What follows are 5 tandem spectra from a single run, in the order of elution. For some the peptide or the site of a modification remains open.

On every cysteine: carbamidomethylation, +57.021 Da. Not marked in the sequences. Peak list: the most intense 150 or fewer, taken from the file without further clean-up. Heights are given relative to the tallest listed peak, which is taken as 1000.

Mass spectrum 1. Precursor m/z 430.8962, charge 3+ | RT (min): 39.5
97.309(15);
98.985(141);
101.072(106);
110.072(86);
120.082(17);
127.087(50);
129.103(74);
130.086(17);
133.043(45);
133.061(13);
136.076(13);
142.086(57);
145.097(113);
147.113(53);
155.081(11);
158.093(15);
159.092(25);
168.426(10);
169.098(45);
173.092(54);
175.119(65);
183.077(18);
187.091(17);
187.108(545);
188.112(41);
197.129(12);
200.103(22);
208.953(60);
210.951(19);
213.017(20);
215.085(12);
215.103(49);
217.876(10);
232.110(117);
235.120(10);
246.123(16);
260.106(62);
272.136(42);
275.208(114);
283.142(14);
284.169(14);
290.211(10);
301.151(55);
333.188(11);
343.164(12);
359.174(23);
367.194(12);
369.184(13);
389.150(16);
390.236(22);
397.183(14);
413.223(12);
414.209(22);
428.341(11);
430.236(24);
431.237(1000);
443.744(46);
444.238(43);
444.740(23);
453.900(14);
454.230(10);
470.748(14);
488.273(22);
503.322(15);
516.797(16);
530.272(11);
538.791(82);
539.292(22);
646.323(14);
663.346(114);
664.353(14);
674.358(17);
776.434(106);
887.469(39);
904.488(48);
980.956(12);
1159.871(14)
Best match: N[Deamidated]VTAQICIDKK
Estimated confidence: 99%
Other possibilities: none close
Formula: C54H95N15O19S; Protein's organism: Homo sapiens; Observed mass: 1289.667 Da
Explained peaks:
- 147.113: y1
- 275.208: y2
- 390.236: y3
- 503.322: y4
- 663.346: y5
- 776.434: y6
- 904.488: y7
- 488.273: y8++
- 538.791: y9++
- 215.103: b2
- 129.103: y1-H2O
- 130.086: y1-NH3
- 646.323: y5-NH3
- 887.469: y7-NH3
- 443.744: y7-H2O++
- 444.238: y7-NH3++
- 530.272: y9-NH3++
- 187.108: a2
- 145.097: int(TA-CO)
- 155.081: int(TA-H2O)
- 173.092: int(TA)
- 200.103: int(AQ)
- 283.142: int(TAQ-H2O)
- 301.151: int(TAQ)
- 389.150: int(CID)
- 101.072: immonium Q
- 133.043: immonium C(cam)
- 188.112: a2 M+1
- 444.740: y7-NH3++ M+1
- 539.292: y9++ M+1
- 664.353: y5 M+1

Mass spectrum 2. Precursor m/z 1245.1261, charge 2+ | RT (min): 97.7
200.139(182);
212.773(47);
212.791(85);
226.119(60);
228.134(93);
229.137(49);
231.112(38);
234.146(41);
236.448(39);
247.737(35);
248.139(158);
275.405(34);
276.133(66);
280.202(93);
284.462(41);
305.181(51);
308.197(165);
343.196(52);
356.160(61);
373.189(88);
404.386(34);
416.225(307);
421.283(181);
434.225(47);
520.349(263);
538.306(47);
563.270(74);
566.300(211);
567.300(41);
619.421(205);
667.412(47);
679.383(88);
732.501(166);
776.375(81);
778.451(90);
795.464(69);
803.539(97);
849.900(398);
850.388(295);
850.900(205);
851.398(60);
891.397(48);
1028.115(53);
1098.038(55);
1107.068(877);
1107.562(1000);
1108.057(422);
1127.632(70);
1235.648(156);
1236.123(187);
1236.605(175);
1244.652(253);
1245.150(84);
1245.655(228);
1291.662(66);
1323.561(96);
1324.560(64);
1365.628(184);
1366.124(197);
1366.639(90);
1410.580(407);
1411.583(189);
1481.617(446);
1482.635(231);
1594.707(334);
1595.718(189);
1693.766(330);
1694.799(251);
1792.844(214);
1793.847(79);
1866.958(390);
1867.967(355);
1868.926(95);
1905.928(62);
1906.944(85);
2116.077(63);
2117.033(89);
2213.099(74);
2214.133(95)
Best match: QFPPILVVLASSESEDNVEEASK isolated at M+1
Estimated confidence: 90%
Other possibilities: none close
Formula: C109H174N26O40; Protein's organism: Homo sapiens; Observed mass: 2488.238 Da (M+1 peak)
Explained peaks:
- 234.146: y2
- 305.181: y3
- 434.225: y4
- 563.270: y5
- 776.375: y7
- 891.397: y8
- 1323.561: y12
- 1410.580: y13
- 1481.617: y14
- 1594.707: y15
- 1693.766: y16
- 1792.844: y17
- 1905.928: y18
- 2116.077: y20
- 2213.099: y21
- 1107.068: y21++
- 276.133: b2
- 373.189: b3
- 795.464: b7
- 1098.038: y21-H2O++
- 356.160: b3-NH3
- 566.300: b5-NH3
- 679.383: b6-NH3
- 778.451: b7-NH3
- 248.139: a2
- 1236.123: prec-NH3++
- 308.197: int(PPI)
- 421.283: int(PPIL)
- 520.349: int(PPILV)
- 619.421: int(PPILVV)
- 567.300: b5-NH3 M+1
- 1107.562: y21++ M+1
- 1108.057: y21++ M+2
- 1324.560: y12 M+1
- 1411.583: y13 M+1
- 1595.718: y15 M+1
- 1793.847: y17 M+1
- 1906.944: y18 M+1

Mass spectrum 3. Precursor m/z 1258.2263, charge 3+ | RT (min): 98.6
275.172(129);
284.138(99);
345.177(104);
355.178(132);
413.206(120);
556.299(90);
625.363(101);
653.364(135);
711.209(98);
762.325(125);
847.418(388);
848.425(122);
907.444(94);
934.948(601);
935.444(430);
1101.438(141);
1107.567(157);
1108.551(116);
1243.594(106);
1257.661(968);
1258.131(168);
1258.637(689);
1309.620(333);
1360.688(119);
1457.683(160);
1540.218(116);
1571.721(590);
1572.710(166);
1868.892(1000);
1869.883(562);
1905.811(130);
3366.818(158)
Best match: EEEPSSSSVFNQNDPWAPTVDFSDFINN[Deamidated]ETIAGK
Estimated confidence: 30%
Other possibilities: EEEPSSSSVFNQNDPWAPTVDFSDFIN[Deamidated]NETIAGK - 25%
Localization is not certain.
Observed mass: 3771.657 Da
Explained peaks, assuming the first:
- 275.172: y3
- 847.418: y8
- 1107.567: y10
- 1309.620: y12
- 1571.721: y14
- 1868.892: y17
- 934.948: y17++
- 284.138: int(PW)
- 355.178: int(PWA)
- 848.425: y8 M+1
- 935.444: y17++ M+1
- 1869.883: y17 M+1

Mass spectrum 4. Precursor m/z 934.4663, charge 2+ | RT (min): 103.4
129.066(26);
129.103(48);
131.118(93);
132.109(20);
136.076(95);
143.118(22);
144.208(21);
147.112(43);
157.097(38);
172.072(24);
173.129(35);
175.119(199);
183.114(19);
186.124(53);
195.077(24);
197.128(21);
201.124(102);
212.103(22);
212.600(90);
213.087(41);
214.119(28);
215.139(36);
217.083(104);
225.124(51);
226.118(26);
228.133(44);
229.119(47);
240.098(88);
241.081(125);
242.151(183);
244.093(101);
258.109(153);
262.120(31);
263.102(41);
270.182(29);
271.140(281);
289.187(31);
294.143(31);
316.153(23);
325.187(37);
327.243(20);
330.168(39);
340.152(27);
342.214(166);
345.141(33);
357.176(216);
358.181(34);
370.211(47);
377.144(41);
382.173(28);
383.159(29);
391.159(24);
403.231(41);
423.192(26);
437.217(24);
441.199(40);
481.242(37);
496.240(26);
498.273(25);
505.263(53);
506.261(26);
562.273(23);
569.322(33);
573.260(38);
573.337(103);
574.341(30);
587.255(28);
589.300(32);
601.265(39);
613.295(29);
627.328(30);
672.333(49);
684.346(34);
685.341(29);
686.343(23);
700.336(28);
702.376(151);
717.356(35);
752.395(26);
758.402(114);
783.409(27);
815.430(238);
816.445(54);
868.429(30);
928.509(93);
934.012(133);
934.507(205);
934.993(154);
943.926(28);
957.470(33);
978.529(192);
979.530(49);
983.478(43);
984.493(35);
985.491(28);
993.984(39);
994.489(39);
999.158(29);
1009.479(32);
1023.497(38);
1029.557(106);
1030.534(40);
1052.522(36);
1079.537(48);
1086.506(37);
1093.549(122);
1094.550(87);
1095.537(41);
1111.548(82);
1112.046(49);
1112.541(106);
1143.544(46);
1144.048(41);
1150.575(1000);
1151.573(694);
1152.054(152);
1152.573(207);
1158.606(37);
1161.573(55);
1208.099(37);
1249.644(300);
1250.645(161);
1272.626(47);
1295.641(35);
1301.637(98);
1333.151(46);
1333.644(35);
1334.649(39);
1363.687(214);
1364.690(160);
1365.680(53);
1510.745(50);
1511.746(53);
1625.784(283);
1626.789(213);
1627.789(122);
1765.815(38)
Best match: LQDFNVGDYIEAVLDR isolated at M+1
Estimated confidence: 90%
Other possibilities: none close
Formula: C83H127N21O28; Protein's organism: Homo sapiens; Observed mass: 1866.918 Da (M+1 peak)
Explained peaks:
- 175.119: y1
- 403.231: y3
- 573.337: y5
- 702.376: y6
- 978.529: y8
- 1093.549: y9
- 1150.575: y10
- 1249.644: y11
- 1363.687: y12
- 1510.745: y13
- 1625.784: y14
- 242.151: b2
- 357.176: b3
- 717.356: b6
- 868.429: y15-H2O++
- 225.124: b2-NH3
- 340.152: b3-NH3
- 601.265: b5-NH3
- 700.336: b6-NH3
- 129.103: int(VG-CO)
- 157.097: int(VG)
- 186.124: int(NV-CO)
- 201.124: int(LD-CO)
- 214.119: int(NV)
- 229.119: int(LD)
- 244.093: int(QD)
- 262.120: int(FN)
- 263.102: int(DF)
- 271.140: int(NVG)
- 377.144: int(DFN)
- 391.159: int(QDF)
- 136.076: immonium Y
- 358.181: b3 M+1
- 574.341: y5 M+1
- 979.530: y8 M+1
- 1094.550: y9 M+1
- 1151.573: y10 M+1
- 1152.573: y10 M+2
- 1250.645: y11 M+1
- 1364.690: y12 M+1
- 1511.746: y13 M+1
- 1626.789: y14 M+1
- 1627.789: y14 M+2

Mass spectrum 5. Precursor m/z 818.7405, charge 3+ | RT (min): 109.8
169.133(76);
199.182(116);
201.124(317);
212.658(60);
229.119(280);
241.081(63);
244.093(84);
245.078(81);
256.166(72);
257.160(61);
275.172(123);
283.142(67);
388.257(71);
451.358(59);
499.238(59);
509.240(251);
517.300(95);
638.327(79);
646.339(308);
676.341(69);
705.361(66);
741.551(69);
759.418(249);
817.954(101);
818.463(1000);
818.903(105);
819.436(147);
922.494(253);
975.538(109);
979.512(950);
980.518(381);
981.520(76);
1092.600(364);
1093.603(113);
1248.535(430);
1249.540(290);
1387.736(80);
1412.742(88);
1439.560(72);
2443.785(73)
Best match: VGQTAFDVADEDILGYLEELQK isolated at M+1
Estimated confidence: 90%
Other possibilities: none close
Formula: C109H169N25O39; Protein's organism: Homo sapiens; Observed mass: 2453.200 Da (M+1 peak)
Explained peaks:
- 275.172: y2
- 388.257: y3
- 517.300: y4
- 646.339: y5
- 759.418: y6
- 922.494: y7
- 979.512: y8
- 1092.600: y9
- 1248.535: b12
- 257.160: a3
- 201.124: int(DI-CO)
- 229.119: int(DI)
- 245.078: int(DE)
- 980.518: y8 M+1
- 981.520: y8 M+2
- 1093.603: y9 M+1
- 1249.540: b12 M+1

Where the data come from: Species sampled: Homo sapiens. Sample details: material: lung tissue; clinical group: adjacent non-malignant lung tissue; method: nanoLC-MS/MS, Q Exactive Plus, data-dependent, label-free. Digestion: trypsin. The experiment used HCD for fragmentation.